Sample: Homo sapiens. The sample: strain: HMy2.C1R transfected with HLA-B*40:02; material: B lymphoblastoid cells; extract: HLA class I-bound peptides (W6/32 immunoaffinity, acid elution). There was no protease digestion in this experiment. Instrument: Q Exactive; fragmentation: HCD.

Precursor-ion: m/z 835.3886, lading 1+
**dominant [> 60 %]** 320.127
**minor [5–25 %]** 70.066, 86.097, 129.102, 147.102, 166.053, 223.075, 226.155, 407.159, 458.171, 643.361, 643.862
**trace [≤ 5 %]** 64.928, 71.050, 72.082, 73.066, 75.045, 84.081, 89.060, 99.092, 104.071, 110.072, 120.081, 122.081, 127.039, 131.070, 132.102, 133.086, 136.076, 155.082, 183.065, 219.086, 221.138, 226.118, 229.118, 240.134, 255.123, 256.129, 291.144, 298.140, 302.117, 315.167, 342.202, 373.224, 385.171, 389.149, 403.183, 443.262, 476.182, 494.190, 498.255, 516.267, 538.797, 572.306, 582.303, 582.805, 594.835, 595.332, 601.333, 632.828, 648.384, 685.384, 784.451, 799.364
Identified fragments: 70.066 -> immonium P, 86.097 -> immonium L/I, 155.082 -> internal PG, 166.053 -> y1, 223.075 -> y2, 229.118 -> b2, 256.129 -> y3-CH4SO, 302.117 -> y3-H2O, 320.127 -> y3, 342.202 -> b3, 389.149 -> y4-H2O, 403.183 -> internal DISS, 407.159 -> y4, 476.182 -> y5-H2O, 494.190 -> y5, 498.255 -> b5-H2O, 516.267 -> b5
Rank 1: LDISSPGM(+15.99)
Match confidence: firm, 99%
Could also be: -
Mods: oxidation on M8; Molecular formula: C34H58N8O14S; Precursor error: +2.4 ppm; Intensity explained: 53%; Cleavages seen: 6 of 7; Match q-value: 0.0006; Measured neutral mass: 834.381 Da